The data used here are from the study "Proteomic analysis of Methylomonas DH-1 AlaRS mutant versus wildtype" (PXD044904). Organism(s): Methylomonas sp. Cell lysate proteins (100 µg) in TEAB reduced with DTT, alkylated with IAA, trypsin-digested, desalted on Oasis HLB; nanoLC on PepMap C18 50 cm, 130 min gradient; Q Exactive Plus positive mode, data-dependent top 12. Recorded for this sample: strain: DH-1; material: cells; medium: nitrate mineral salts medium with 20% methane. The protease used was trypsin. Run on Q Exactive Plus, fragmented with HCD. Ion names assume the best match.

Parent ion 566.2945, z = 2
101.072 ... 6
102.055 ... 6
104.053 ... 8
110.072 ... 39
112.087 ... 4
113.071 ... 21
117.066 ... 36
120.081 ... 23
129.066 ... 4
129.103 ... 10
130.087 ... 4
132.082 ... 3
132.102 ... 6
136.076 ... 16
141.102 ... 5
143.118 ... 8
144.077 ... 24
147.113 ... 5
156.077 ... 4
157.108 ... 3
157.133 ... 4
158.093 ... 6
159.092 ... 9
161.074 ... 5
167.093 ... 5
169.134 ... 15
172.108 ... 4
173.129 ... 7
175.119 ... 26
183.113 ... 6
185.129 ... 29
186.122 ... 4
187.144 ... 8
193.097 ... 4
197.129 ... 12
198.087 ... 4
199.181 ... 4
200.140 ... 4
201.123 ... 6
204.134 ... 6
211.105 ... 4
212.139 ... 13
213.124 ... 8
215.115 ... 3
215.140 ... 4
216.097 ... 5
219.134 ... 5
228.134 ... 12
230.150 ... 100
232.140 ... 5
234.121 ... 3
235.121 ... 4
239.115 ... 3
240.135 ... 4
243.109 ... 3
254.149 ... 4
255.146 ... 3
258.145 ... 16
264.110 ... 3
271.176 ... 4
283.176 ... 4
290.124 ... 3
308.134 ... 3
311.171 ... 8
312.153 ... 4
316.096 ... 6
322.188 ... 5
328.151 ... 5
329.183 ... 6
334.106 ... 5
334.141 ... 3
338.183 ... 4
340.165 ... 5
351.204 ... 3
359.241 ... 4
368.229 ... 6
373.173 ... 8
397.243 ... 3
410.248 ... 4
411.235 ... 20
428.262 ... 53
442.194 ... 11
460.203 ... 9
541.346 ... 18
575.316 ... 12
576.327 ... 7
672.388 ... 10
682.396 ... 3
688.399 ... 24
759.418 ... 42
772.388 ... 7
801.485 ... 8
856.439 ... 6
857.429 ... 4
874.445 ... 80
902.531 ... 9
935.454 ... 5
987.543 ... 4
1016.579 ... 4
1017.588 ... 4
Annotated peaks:
* 175.12 = y(1)
* 232.14 = y(2)
* 428.26 = y(4)
* 541.35 = y(5)
* 271.18 = y(5)^2
* 672.39 = y(6)
* 759.42 = y(7)
* 874.45 = y(8)
* 258.15 = b(2)
* 373.17 = b(3)
* 460.20 = b(4)
* 157.11 = y(1)-H2O
* 158.09 = y(1)-NH3
* 215.12 = y(2)-NH3
* 410.25 = y(4)-H2O
* 411.24 = y(4)-NH3
* 856.44 = y(8)-H2O
* 240.14 = b(2)-H2O
* 442.19 = b(4)-H2O
* 117.07 = a(1)
* 230.15 = a(2)
* 169.13 = int. PV-CO
* 197.13 = int. PV
* 254.15 = int. PVG
* 316.10 = int. DSM-H2O
* 334.11 = int. DSM
* 104.05 = imm(M)
* 112.09 = imm(R-NH3)
Best hit: (cam)-SIDSMIPVGR
Match confidence: moderate, 65%
Close rivals: other - very weak, 35%